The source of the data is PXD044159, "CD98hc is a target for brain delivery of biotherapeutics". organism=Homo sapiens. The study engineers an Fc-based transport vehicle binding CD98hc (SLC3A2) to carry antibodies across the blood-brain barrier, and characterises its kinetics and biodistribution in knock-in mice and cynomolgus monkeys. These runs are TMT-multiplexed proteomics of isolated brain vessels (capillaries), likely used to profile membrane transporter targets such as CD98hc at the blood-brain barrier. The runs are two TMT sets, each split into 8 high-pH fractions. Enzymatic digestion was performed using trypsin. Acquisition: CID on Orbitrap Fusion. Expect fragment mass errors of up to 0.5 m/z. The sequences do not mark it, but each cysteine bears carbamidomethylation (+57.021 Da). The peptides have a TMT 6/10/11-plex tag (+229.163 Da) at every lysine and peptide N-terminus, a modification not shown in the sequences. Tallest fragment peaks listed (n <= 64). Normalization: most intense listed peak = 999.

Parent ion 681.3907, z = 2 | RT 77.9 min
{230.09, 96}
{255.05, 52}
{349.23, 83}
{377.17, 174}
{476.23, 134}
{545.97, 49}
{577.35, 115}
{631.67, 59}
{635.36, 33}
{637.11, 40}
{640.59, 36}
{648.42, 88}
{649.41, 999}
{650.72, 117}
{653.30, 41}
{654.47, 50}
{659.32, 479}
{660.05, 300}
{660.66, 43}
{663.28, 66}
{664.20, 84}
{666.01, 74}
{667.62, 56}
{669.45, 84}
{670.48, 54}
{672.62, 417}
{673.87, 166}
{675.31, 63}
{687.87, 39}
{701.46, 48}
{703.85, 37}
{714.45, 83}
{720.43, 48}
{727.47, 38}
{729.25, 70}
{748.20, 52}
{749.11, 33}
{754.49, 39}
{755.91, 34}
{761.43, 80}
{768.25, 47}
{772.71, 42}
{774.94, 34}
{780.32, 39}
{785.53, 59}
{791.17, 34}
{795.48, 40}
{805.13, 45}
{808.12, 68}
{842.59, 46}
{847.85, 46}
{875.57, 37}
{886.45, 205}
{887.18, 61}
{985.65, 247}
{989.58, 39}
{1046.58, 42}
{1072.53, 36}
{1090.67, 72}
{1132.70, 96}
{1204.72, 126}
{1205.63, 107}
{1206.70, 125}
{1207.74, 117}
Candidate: FVTAINNTPR
ID confidence: very strong, 99%
Other contenders: none
Elemental formula: C58[13C]4H101N16[15N]O17 | Backbone bonds with an ion: 8 of 9 | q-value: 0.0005 | Protein match: DENN domain-containing protein 5A (DENND5A, Q6IQ26) | Position in protein: 1201-1210 | Observed mass: 1360.767 Da | Residues whose order the peaks leave open: P9-R10
Assignments: 255.05 y2-NH3, 349.23 a1, 377.17 b1, 476.23 b2, 577.35 b3, 648.42 b4, 672.62 prec-H2O++, 714.45 y6, 761.43 b5, 785.53 y7, 875.57 b6, 886.45 y8, 985.65 y9, 989.58 b7, 1072.53 b8-H2O, 1090.67 b8